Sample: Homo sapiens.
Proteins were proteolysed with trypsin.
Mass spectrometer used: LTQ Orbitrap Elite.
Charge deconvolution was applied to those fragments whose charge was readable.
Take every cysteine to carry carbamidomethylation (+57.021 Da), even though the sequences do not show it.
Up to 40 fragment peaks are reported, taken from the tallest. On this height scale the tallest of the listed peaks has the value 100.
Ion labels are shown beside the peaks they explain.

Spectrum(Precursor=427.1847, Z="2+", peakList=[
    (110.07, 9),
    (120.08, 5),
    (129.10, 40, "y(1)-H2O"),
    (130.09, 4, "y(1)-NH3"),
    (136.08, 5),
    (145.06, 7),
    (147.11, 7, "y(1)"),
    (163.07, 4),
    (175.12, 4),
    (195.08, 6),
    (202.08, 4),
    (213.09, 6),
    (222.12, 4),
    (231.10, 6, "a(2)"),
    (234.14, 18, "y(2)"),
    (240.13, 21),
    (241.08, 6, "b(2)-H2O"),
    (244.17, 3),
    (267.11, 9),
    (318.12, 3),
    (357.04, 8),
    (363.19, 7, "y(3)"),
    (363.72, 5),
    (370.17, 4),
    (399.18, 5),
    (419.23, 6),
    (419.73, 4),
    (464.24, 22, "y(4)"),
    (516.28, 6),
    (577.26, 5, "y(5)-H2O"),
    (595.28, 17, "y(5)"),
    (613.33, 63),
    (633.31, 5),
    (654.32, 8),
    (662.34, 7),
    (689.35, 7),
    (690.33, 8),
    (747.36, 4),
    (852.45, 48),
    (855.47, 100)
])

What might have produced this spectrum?
EEMTESK (99%)

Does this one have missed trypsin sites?
The peptide contains none.

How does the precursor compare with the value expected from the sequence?
The m/z should be 427.1840 in theory, so the error is +1.6 ppm.